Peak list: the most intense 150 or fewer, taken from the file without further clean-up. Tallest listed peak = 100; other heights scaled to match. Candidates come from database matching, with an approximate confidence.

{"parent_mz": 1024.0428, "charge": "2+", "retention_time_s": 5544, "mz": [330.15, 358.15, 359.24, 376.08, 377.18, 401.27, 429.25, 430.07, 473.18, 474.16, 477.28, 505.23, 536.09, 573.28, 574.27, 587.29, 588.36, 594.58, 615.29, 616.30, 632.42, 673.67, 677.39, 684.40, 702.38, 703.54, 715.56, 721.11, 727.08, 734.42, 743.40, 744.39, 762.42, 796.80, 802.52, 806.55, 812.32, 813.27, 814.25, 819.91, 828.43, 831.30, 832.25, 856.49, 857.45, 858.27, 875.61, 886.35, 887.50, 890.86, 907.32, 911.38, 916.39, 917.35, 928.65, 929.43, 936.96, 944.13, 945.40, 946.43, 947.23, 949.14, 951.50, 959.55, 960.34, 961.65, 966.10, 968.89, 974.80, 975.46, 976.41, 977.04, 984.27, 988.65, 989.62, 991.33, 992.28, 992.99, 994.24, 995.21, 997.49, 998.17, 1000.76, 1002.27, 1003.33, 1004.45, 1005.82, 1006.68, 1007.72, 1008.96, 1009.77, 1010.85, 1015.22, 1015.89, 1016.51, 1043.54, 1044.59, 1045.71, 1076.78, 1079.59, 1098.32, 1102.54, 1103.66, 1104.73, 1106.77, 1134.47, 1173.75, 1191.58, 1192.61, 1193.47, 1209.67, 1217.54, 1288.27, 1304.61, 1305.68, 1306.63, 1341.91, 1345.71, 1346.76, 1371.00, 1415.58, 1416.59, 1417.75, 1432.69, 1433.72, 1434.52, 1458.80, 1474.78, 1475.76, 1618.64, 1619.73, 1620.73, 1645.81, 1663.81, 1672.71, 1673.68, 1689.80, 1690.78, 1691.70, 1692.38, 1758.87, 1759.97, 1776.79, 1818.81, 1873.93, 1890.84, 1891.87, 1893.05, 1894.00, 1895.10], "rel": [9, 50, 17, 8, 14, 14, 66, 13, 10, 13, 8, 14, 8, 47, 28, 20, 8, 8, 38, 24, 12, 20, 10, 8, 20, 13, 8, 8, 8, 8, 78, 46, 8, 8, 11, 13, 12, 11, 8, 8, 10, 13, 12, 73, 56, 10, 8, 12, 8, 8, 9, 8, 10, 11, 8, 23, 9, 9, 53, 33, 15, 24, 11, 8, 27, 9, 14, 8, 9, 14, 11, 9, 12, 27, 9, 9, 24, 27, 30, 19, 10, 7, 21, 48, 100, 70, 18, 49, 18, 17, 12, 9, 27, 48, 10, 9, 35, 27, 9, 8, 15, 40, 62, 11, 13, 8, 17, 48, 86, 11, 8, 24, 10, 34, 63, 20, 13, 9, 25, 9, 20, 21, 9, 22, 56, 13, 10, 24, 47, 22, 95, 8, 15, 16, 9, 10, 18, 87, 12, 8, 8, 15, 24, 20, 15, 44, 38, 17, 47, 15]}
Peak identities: a1 (330.15), b1 (358.15), b1 iso1 (359.24), a2 (401.27), b2 (429.25), b2 iso1 (430.07), y8++ (473.18), y5 (573.28), a3 (587.29), b3 (615.29), y6 (702.38), a4 (715.56), b4 (743.40), b4 iso1 (744.39), a5 (828.43), y7 (831.30), b5 (856.49), y8 (945.40), y8 iso1 (946.43), a6 (975.46), p-H2O++ (1015.22), y9 (1044.59), y9 iso1 (1045.71), b7 (1102.54), y10 (1191.58), y11 (1304.61), b9 (1345.71), y12 (1432.69), b10 (1474.78), y13 (1618.64), y14 (1689.80), b13-NH3 (1758.87)
Match: (tmt)-QAWQLFVNEESTIPR
Confidence: 0.99
Modified residues: a TMT 6/10/11-plex tag on the N-terminus | Chemical formula: C90[13C]4H144N23[15N]O27 | Calculated mass: 2046.0737 Da | Precursor mass error: -1.3 ppm | Matched intensity: 29% | Cleavages seen: 10 of 14 | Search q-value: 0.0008 | Protein: Polymeric immunoglobulin receptor (PIGR, P01833) | Location: 340-354 | Cleavage: one end was not made by the enzyme | Order not fixed by the main ion series: S11-R15

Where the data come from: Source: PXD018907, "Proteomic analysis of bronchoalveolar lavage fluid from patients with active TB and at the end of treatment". The sample material stems from Homo sapiens. Sample details: material: bronchoalveolar lavage fluid supernatant; mixed groups: active TB pretreatment and end of treatment in one TMT set; extract: albumin and IgG depleted, C18 StageTip fractionated peptides; fraction: fraction 6. Digestion of the proteins employed trypsin. The instrument in this experiment was Orbitrap Fusion Lumos; ions were fragmented by CID. Low-resolution MS/MS; allow 0.5 m/z on fragment masses.